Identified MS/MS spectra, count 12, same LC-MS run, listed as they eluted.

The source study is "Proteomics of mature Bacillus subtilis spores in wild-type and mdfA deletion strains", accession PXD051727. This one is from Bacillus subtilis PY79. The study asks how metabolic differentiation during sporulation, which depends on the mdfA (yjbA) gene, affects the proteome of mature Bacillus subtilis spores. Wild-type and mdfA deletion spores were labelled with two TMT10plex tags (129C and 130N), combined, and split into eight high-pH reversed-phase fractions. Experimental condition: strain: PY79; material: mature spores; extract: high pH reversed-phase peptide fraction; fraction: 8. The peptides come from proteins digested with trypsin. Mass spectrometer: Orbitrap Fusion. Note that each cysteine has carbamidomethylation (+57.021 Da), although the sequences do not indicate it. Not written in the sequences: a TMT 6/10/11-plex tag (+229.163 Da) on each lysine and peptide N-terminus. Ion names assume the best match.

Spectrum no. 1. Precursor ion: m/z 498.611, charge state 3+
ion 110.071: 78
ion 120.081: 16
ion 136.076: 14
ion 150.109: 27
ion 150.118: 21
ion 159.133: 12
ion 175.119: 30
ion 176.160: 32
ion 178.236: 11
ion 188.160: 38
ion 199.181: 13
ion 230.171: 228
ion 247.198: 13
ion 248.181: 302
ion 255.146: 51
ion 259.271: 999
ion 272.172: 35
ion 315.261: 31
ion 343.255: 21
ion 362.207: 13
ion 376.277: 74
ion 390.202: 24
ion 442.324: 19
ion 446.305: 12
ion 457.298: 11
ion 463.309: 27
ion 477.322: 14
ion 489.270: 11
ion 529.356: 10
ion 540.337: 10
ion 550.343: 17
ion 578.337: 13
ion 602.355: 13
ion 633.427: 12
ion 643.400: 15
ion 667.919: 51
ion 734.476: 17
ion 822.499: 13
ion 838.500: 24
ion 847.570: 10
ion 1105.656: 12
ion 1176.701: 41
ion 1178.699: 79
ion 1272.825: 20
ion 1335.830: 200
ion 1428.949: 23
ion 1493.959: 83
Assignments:
  376.28 y(1) +K
  463.31 y(2) +S
  578.34 y(3) +D
  343.26 b(1) +L
  442.32 b(2) +V
  529.36 b(3) +S
  643.40 b(5) +GG
  315.26 a(1)
  230.17 intact tag
Top candidate: LVSGGTGDDSK 90%
Monoisotopic mass: 1492.8139 Da; Protein match: 1-pyrroline-5-carboxylate dehydrogenase 2 (putC, P94391)

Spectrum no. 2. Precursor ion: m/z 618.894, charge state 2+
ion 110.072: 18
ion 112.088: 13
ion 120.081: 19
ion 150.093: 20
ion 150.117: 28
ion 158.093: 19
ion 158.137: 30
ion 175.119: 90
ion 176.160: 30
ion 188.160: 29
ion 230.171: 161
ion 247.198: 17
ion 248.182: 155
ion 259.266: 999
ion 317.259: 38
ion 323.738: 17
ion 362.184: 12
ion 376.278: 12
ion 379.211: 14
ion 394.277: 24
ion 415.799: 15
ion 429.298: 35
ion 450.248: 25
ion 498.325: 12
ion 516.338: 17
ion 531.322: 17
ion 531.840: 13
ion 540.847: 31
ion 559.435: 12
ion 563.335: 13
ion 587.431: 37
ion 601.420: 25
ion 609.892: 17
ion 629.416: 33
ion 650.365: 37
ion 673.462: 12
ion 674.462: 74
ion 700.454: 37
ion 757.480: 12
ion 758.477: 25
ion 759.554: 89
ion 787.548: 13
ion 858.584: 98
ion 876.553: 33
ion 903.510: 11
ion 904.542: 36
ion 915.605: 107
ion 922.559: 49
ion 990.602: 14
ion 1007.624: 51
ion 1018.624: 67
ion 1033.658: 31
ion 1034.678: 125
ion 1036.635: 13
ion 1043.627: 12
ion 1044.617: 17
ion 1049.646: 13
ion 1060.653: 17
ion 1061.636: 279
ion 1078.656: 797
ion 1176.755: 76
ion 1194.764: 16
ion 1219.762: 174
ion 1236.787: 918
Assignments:
  175.12 y(1) +R
  379.21 y(3) +GF
  450.25 y(4) +A
  563.34 y(5) +I
  650.37 y(6) +S
  587.43 b(1) +K
  674.46 b(2) +S
  787.55 b(3) +I
  858.58 b(4) +A
  915.61 b(5) +G
  531.84 b(6)^2 +F
  158.09 y(1)-NH3
  362.18 y(3)-NH3
  559.44 a(1)
  759.55 a(3)
  609.89 precursor-H2O^2
  1236.79 precursor
  112.09 Imm-R-NH3
  120.08 Imm-F
  230.17 intact tag
Top candidate: KSIAGFR 90%
Monoisotopic mass: 1235.7756 Da; Protein match: Large ribosomal subunit protein uL5 (rplE, P12877)

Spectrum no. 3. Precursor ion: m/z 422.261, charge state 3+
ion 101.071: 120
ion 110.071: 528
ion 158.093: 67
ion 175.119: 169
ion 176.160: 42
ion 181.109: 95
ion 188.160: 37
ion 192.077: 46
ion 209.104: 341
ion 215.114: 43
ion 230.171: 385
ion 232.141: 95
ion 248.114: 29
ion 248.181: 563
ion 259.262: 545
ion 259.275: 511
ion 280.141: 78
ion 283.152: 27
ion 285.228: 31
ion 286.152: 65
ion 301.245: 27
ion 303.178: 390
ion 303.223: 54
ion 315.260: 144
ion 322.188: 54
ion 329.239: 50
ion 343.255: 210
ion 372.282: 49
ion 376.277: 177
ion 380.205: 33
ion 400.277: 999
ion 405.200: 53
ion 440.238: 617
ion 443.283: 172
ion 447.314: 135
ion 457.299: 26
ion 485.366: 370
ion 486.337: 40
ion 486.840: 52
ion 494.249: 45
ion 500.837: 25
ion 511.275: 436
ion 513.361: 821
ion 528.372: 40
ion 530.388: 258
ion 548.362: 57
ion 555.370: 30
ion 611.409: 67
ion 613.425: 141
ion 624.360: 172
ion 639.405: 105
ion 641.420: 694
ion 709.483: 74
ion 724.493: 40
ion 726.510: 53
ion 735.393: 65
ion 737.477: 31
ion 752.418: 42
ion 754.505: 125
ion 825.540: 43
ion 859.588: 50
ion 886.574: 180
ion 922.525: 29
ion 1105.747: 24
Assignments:
  175.12 y(1) +R
  232.14 y(2) +G
  303.18 y(3) +A
  440.24 y(4) +H
  511.28 y(5) +A
  624.36 y(6) +L
  752.42 y(7) +Q
  922.53 y(9) +GI
  343.26 b(1) +I
  400.28 b(2) +G
  513.36 b(3) +I
  641.42 b(4) +Q
  754.51 b(5) +L
  825.54 b(6) +A
  158.09 y(1)-NH3
  215.11 y(2)-NH3
  286.15 y(3)-NH3
  494.25 y(5)-NH3
  735.39 y(7)-NH3
  737.48 b(5)-NH3
  315.26 a(1)
  372.28 a(2)
  485.37 a(3)
  613.43 a(4)
  726.51 a(5)
  181.11 int AH-CO
  209.10 int AH
  280.14 int AHA
  322.19 int LAH
  101.07 Imm-Q
  110.07 Imm-H
  230.17 intact tag
Top candidate: IGIQLAHAGR 99%
Monoisotopic mass: 1263.7614 Da; Protein match: NADPH dehydrogenase (namA, P54550)

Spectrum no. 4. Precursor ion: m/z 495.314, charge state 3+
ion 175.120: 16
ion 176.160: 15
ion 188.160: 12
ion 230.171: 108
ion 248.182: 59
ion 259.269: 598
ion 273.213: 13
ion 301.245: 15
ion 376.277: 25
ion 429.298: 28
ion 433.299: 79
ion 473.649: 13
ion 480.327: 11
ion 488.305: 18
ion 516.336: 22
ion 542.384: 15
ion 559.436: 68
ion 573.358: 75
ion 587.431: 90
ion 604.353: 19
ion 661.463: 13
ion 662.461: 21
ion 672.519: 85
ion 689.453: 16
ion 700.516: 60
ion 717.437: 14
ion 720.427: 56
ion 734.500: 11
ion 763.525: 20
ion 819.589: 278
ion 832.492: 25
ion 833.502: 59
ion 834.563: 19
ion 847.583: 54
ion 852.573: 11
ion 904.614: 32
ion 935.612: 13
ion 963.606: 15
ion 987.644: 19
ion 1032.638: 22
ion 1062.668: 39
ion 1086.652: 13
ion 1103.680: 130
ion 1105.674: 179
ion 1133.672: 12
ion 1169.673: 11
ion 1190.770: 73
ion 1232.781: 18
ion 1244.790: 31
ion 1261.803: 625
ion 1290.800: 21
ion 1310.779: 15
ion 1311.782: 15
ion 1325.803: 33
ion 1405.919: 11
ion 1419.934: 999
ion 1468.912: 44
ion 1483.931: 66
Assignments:
  376.28 y(1) +K
  433.30 y(2) +G
  587.43 b(1) +K
  700.52 b(2) +L
  847.58 b(3) +F
  904.61 b(4) +G
  516.34 y(3)-CH4SO
  573.36 y(4)-CH4SO
  720.43 y(5)-CH4SO
  987.64 b(5)-CH4SO
  559.44 a(1)
  672.52 a(2)
  819.59 a(3)
  1483.93 precursor
  230.17 intact tag
Top candidate: KLFGM[Oxidation]GK 99%
Monoisotopic mass: 1482.9201 Da; Protein match: Phosphotransferase enzyme IIA component PtsA (ptsA, P50829)

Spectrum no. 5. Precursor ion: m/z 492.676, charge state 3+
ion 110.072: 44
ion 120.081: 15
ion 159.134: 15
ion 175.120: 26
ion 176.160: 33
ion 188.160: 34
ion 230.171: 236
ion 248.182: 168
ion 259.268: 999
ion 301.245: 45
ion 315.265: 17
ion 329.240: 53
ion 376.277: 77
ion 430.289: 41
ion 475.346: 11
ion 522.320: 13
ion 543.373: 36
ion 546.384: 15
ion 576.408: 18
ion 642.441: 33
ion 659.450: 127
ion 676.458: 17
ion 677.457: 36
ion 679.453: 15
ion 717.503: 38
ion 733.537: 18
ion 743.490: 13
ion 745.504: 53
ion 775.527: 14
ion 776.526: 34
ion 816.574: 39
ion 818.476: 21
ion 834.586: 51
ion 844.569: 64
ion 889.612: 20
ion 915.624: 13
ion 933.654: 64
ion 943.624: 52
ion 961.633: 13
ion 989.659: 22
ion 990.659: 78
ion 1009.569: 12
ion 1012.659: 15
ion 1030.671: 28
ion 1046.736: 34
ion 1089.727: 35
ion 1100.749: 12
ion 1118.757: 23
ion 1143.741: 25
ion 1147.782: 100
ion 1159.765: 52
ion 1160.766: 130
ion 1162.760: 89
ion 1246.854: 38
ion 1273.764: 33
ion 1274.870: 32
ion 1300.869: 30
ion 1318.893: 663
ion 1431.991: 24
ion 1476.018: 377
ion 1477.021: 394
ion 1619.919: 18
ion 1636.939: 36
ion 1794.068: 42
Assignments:
  376.28 y(1) +K
  733.54 y(2) +K
  834.59 y(3) +T
  933.65 y(4) +V
  1046.74 y(5) +I
  1147.78 y(6) +T
  329.24 b(1) +V
  430.29 b(2) +T
  543.37 b(3) +I
  642.44 b(4) +V
  743.49 b(5) +T
  1100.75 b(6) +K
  816.57 y(3)-H2O
  301.25 a(1)
  1476.02 precursor
  230.17 intact tag
  1477.02 precursor+i
Top candidate: VTIVTKK 90%
Monoisotopic mass: 1475.0055 Da; Protein match: Putative aminopeptidase YsdC (ysdC, P94521)

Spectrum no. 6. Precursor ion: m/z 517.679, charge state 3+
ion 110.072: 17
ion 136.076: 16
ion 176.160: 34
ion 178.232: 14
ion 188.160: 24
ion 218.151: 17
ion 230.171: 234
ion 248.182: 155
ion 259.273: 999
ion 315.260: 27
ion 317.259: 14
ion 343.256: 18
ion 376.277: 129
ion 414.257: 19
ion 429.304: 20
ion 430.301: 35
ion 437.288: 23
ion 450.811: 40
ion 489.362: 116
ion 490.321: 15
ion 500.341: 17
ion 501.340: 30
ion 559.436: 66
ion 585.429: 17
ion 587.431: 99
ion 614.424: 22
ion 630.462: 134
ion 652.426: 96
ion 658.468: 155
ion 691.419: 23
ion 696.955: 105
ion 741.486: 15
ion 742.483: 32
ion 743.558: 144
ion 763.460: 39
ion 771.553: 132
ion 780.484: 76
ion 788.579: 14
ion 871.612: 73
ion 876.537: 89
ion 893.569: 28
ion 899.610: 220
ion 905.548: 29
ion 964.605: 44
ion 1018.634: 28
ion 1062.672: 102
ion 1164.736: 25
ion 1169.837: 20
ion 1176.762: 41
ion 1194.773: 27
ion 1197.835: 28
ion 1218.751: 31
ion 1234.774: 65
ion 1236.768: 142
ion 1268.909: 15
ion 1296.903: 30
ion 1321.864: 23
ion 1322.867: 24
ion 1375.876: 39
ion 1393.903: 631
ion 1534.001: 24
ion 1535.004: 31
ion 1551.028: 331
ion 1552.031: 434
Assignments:
  376.28 y(1) +K
  489.36 y(2) +L
  652.43 y(3) +Y
  780.48 y(4) +Q
  893.57 y(5) +I
  964.61 y(6) +A
  587.43 b(1) +K
  658.47 b(2) +A
  771.55 b(3) +I
  899.61 b(4) +Q
  1062.67 b(5) +Y
  763.46 y(4)-NH3
  876.54 y(5)-NH3
  559.44 a(1)
  743.56 a(3)
  871.61 a(4)
  1551.03 precursor
  136.08 Imm-Y
  230.17 intact tag
  1552.03 precursor+i
Top candidate: KAIQYLK 99%
Monoisotopic mass: 1550.0164 Da; Protein match: Chromosome partition protein Smc (smc, P51834)

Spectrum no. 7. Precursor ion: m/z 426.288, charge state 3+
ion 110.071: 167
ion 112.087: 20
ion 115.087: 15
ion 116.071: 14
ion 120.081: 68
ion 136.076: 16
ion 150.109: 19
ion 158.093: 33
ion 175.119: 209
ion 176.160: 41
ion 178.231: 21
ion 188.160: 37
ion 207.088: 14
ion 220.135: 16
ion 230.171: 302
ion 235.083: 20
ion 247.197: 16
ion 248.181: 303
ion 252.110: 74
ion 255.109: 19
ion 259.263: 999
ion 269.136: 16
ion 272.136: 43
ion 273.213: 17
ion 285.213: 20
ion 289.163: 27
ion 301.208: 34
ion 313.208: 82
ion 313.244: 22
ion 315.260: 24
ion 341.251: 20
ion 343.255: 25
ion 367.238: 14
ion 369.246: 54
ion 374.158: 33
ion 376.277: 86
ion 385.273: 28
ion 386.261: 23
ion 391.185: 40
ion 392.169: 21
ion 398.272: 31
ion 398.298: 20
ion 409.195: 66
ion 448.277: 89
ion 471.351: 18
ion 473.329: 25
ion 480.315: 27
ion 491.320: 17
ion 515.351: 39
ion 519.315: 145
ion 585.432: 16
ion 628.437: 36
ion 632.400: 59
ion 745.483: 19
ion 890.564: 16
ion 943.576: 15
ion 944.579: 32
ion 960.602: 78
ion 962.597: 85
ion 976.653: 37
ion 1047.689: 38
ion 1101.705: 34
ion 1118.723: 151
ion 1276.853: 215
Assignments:
  175.12 y(1) +R
  976.65 y(6)
  301.21 b(1) +A
  448.28 b(2) +F
  519.32 b(3) +A
  632.40 b(4) +I
  745.48 b(5) +L
  158.09 y(1)-NH3
  515.35 y(2)-NH3
  628.44 y(3)-NH3
  480.32 y(6)-NH3^2
  273.21 a(1)
  491.32 a(3)
  1276.85 precursor
  112.09 Imm-R-NH3
  120.08 Imm-F
  230.17 intact tag
Top candidate: AFAILKR 99%
Monoisotopic mass: 1275.8433 Da; Protein match: Fumarate hydratase class II (fumC, P07343)

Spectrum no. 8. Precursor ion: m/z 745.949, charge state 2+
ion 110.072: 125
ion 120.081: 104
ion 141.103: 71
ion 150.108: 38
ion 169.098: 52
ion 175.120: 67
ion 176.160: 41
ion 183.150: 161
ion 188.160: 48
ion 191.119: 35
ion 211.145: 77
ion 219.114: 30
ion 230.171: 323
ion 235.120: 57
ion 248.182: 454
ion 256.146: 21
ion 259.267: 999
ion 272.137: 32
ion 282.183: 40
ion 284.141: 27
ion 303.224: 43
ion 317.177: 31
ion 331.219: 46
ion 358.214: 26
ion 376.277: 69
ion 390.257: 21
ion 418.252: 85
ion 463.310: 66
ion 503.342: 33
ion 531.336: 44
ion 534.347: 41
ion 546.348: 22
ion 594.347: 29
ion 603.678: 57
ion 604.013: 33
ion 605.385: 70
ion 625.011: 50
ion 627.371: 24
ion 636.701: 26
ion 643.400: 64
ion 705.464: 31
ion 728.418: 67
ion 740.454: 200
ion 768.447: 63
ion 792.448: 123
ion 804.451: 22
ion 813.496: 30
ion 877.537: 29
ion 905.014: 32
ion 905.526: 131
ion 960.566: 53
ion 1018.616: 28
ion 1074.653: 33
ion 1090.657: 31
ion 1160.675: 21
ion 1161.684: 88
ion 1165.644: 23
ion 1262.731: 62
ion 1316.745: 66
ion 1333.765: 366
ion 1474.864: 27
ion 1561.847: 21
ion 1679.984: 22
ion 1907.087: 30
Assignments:
  175.12 y(1) +R
  813.50 y(8)
  960.57 y(9) +F
  1160.68 y(11) +SI
  331.22 b(1) +T
  418.25 b(2) +S
  531.34 b(3) +I
  792.45 b(6) +FGG
  905.53 b(7) +I
  1018.62 b(8) +I
  272.14 y(2)-NH3
  303.22 a(1)
  390.26 a(2)
  503.34 a(3)
  877.54 a(7)
  120.08 Imm-F
  230.17 intact tag
Top candidate: TSIFGGIIALNR 99%
Monoisotopic mass: 1489.8820 Da; Protein match: Bifunctional purine biosynthesis protein PurH (purH, P12048)

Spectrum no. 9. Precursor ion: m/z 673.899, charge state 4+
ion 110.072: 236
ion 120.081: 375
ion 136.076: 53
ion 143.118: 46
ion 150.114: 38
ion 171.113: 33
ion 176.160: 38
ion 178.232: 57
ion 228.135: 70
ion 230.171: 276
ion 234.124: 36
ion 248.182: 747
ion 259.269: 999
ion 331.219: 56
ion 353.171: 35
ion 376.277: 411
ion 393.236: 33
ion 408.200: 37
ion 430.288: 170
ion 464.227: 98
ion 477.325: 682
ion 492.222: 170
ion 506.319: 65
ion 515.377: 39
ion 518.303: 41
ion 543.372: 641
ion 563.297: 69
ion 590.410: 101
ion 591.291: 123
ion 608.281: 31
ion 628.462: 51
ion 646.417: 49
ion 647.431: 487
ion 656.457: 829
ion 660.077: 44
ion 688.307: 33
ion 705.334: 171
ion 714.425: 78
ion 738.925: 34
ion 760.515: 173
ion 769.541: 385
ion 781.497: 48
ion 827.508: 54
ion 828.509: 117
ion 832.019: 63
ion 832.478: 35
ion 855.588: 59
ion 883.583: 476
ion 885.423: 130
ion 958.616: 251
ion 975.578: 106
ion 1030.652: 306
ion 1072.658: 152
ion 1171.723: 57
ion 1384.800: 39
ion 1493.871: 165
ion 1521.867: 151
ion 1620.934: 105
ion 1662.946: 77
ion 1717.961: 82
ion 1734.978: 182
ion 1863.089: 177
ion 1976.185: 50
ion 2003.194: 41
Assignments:
  376.28 y(1) +K
  477.33 y(2) +T
  590.41 y(3) +I
  647.43 y(4) +G
  760.52 y(5) +L
  958.62 y(7) +PT
  1072.66 y(8) +N
  1171.72 y(9) +V
  1662.95 y(14)
  331.22 b(1) +T
  430.29 b(2) +V
  543.37 b(3) +L
  656.46 b(4) +I
  769.54 b(5) +L
  883.58 b(6) +N
  1030.65 b(7) +F
  1384.80 b(11)
  1521.87 b(12) +H
  1620.93 b(13) +V
  1734.98 b(14) +N
  738.93 y(12)-H2O^2
  1717.96 b(14)-NH3
  515.38 a(3)
  628.46 a(4)
  855.59 a(6)
  1493.87 a(12)
  143.12 int LG-CO
  171.11 int LG
  228.14 int LN
  408.20 int GHVN
  492.22 int PAEGH
  591.29 int PAEGHV
  110.07 Imm-H
  120.08 Imm-F
  230.17 intact tag
Top candidate: TVLILNFPAEGHVNPTLGITK 99%
Monoisotopic mass: 2691.5729 Da; Protein match: Uncharacterized UDP-glucosyltransferase YdhE (ydhE, O05496)

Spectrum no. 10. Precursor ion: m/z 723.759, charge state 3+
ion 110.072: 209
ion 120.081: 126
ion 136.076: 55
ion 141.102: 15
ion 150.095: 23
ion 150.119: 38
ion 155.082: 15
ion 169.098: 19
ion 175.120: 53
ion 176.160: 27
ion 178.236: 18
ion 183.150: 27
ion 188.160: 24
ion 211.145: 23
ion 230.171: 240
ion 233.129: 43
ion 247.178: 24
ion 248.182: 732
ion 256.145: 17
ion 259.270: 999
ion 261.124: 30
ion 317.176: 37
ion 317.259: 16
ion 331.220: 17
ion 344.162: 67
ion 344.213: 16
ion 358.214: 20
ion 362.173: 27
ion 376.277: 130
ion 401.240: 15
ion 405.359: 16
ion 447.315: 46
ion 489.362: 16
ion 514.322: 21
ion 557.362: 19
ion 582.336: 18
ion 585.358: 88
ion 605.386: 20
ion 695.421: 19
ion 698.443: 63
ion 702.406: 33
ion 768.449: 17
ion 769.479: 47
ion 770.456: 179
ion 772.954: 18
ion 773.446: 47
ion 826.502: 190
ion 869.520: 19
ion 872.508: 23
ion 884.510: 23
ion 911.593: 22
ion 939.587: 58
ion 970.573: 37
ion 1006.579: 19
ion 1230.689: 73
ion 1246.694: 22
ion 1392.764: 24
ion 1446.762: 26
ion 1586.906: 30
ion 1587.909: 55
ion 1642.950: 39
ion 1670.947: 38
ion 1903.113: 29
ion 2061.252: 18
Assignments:
  175.12 y(1) +R
  770.46 y(7)
  869.52 y(8) +V
  970.57 y(9) +T
  1230.69 y(11) +PY
  344.21 b(1) +N
  514.32 b(3) +IG
  585.36 b(4) +A
  698.44 b(5) +L
  769.48 b(6) +A
  826.50 b(7) +G
  939.59 b(8) +L
  557.36 a(4)
  911.59 a(8)
  136.08 Imm-Y
  230.17 intact tag
Top candidate: NIGALAGLPYTVPAITVNR 99%
Monoisotopic mass: 2168.2520 Da; Protein match: 3-ketoacyl-CoA thiolase (fadA, O32177)

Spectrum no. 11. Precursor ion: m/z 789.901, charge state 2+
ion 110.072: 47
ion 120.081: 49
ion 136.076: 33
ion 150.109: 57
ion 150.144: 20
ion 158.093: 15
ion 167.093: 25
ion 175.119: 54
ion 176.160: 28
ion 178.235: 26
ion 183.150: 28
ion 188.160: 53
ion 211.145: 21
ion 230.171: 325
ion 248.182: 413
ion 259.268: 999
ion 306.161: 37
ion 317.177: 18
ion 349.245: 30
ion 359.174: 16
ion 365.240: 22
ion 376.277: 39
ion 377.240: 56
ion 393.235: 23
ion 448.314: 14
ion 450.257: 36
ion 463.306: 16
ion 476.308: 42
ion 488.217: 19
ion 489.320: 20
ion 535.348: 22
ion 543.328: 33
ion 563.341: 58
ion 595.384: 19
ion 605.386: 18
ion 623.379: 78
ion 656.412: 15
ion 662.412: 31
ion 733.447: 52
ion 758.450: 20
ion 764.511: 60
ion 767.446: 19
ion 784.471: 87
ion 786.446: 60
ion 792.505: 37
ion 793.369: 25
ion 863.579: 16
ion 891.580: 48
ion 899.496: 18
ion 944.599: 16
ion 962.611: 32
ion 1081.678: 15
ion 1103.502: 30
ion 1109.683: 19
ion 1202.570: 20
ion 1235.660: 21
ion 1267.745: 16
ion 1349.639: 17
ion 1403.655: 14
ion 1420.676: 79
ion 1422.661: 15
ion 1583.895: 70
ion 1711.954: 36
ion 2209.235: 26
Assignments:
  175.12 y(1) +R
  306.16 y(2) +M
  793.37 y(6)
  1103.50 y(8) +FY
  1202.57 y(9) +V
  377.24 b(1) +F
  476.31 b(2) +V
  623.38 b(3) +F
  786.45 b(4) +Y
  158.09 y(1)-NH3
  349.25 a(1)
  448.31 a(2)
  595.38 a(3)
  758.45 a(4)
  120.08 Imm-F
  136.08 Imm-Y
  230.17 intact tag
Top candidate: FVFYPFNEMR 99%
Monoisotopic mass: 1577.7904 Da; Protein match: Signal peptidase I S (sipS, P28628)

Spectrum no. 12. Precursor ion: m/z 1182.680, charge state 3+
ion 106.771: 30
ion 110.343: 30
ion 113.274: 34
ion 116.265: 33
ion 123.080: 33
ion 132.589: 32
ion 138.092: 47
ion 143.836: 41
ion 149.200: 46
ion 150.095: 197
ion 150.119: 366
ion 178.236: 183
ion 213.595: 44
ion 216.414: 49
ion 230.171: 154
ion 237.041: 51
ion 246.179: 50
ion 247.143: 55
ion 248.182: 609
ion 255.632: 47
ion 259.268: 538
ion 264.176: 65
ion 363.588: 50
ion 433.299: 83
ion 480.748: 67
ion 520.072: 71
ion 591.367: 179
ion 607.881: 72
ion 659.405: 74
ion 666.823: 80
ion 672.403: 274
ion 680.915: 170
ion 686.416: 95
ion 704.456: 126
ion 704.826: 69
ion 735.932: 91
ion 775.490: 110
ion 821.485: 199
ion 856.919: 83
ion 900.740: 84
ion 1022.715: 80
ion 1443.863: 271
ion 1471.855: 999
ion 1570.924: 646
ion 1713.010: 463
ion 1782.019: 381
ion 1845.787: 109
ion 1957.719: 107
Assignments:
  433.30 y(2) +GK
  591.37 y(4) +GT
  704.46 y(5) +I
  775.49 y(6) +A
  607.88 b(8)^2
  672.40 b(9)^2 +E
  1471.86 b(10) +Q
  1570.92 b(11) +V
  821.49 b(12)^2 +A
  1713.01 b(13) +A
  1782.02 b(14)-H2O
  1443.86 a(10)
  230.17 intact tag
Top candidate: KGLAGLSEEQVAASVIAYEPIWAIGTGK 90%
Monoisotopic mass: 3545.0114 Da; Protein match: Triosephosphate isomerase (tpiA, P27876)